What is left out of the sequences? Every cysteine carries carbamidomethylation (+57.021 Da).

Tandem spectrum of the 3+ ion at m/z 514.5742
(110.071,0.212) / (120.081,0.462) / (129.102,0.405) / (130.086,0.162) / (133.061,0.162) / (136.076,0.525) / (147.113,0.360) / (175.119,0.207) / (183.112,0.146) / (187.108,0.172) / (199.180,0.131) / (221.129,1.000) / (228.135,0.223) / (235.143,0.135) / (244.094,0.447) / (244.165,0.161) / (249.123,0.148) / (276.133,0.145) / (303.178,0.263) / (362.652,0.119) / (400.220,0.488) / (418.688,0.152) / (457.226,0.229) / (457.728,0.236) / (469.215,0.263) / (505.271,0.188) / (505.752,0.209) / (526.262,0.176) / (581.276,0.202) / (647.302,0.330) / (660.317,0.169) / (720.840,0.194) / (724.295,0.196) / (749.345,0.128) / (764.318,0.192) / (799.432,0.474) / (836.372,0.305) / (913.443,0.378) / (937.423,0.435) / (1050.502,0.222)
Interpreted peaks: 175.119 y(1); 505.271 y(4); 749.345 y(6); 836.372 y(7); 418.688 y(7) 2+; 937.423 y(8); 469.215 y(8) 2+; 1050.502 y(9); 647.302 y(11) 2+; 720.840 y(12) 2+; 249.123 b(2); 581.276 y(10)-NH3 2+; 221.129 a(2); 120.081 imm(F)
Peptide: TFDQLTSDESKDR [0.99]
Precursor mass error: +0.2 ppm; Explained intensity: 39%; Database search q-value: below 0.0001; Measured neutral mass: 1540.701 Da

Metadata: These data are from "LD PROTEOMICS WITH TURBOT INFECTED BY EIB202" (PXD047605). organism=Scophthalmus maximus. Conditions of this sample: material: liver lipid droplets; time: 48 hours post-injection; treatment: PBS injection (control). Proteolytic enzyme: trypsin. Instrument: Q Exactive HF; fragmentation: HCD.